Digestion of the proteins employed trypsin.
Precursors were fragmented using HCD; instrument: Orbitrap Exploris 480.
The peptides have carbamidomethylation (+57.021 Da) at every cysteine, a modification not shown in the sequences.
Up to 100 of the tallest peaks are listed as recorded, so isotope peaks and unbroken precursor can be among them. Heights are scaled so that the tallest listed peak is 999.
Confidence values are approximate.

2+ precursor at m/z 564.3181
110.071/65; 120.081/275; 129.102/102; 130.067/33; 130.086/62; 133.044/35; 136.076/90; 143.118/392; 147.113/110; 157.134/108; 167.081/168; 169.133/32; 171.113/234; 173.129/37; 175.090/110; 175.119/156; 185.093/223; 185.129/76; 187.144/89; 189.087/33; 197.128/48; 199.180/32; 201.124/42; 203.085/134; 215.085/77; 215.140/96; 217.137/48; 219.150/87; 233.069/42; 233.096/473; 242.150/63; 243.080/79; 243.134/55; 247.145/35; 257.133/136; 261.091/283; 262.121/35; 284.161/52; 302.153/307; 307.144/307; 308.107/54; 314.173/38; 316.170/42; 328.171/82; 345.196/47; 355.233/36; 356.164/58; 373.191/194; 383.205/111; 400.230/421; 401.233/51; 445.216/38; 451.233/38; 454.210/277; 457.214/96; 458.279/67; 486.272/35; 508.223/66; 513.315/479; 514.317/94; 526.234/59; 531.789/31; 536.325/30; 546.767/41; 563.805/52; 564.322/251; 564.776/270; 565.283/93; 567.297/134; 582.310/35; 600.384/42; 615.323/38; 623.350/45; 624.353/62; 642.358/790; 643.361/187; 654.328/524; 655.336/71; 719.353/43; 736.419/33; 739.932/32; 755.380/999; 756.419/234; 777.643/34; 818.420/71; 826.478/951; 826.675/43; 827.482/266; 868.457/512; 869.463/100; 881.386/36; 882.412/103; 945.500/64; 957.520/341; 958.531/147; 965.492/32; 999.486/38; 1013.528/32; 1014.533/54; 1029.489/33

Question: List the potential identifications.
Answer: GLMALELPQR
P(correct): 99%

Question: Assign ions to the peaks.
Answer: 175.119 = y1 +R; 400.230 = y3 +PQ; 513.315 = y4 +L; 642.358 = y5 +E; 826.478 = y7 +AL; 957.520 = y8 +M; 171.113 = b2 +GL; 302.153 = b3 +M; 373.191 = b4 +A; 486.272 = b5 +L; 615.323 = b6 +E; 383.205 = y3-NH3; 624.353 = y5-H2O; 143.118 = a2; 345.196 = a4; 458.279 = a5; 314.173 = internal ALE; 316.170 = internal LMA; 401.233 = y3 iso1; 514.317 = y4 iso1; 643.361 = y5 iso1; 827.482 = y7 iso1; 958.531 = y8 iso1
Likely interfering peptide: EMITSLFCK [z=2] - 147.113 = y1; 261.091 = b2; 307.144 = y2; 454.210 = y3; 567.297 = y4; 654.328 = y5; 755.380 = y6; 868.457 = y7